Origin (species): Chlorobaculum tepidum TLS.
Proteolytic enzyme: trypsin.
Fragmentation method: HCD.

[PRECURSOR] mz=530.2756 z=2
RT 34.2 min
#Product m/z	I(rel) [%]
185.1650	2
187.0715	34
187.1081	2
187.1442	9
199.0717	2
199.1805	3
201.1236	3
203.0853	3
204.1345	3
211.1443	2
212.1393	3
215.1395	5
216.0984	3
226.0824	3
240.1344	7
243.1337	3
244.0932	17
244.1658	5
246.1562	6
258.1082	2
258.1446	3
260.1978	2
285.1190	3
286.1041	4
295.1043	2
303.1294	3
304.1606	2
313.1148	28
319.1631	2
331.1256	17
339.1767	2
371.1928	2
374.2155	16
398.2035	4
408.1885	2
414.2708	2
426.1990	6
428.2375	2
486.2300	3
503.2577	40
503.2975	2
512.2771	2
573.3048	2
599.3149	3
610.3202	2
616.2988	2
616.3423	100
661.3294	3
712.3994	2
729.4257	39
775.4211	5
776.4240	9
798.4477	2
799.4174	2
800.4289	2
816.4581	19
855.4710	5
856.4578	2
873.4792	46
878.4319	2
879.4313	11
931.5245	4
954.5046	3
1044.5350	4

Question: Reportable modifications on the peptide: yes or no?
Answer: No.

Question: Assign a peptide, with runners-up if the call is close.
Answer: DAGSILEQAR 99%

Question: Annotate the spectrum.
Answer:
246.16,y2
374.22,y3
503.26,y4
616.34,y5
729.43,y6
816.46,y7
873.48,y8
187.07,b2
244.09,b3
331.13,b4
486.23,y4-NH3
599.31,y5-NH3
712.40,y6-NH3
798.45,y7-H2O
855.47,y8-H2O
856.46,y8-NH3
428.24,y8-H2O++
226.08,b3-H2O
313.11,b4-H2O
426.20,b5-H2O
216.10,a3
303.13,a4
201.12,int SI
215.14,int LE-CO
240.13,int GSI-H2O
243.13,int LE
258.11,int EQ
258.14,int GSI
371.19,int LEQ

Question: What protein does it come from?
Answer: Imidazole glycerol phosphate synthase subunit HisF (hisF, Q8KCB0), residues 28 to 37.

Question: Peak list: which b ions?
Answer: b2, b3 and b4.